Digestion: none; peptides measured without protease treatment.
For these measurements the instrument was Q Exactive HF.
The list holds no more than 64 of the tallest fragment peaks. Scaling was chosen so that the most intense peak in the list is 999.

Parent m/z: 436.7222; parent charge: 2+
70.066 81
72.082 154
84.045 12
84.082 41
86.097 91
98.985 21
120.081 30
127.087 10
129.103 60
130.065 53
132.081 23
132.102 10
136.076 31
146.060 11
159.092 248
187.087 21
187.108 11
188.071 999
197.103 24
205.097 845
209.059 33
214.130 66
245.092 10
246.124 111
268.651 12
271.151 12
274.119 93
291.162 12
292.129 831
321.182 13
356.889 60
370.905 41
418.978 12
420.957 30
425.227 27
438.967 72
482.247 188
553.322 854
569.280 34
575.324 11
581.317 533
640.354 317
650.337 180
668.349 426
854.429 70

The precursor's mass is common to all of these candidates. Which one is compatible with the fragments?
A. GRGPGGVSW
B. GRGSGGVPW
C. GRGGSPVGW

Option: A; peptide: GRGPGGVSW. Matches among the b and y ions: 9 for A, 4 for B and 4 for C.

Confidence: 99%
Fragment assignments: 205.097 y_1, 292.129 y_2, 214.130 b_2, 271.151 b_3, 425.227 b_5, 482.247 b_6, 581.317 b_7, 291.162 b_7++, 668.349 b_8, 187.087 y_1-H2O, 274.119 y_2-H2O, 197.103 b_2-NH3, 650.337 b_8-H2O, 553.322 a_7, 640.354 a_8, 187.108 int VS, 70.066 immonium P, 72.082 immonium V, 159.092 immonium W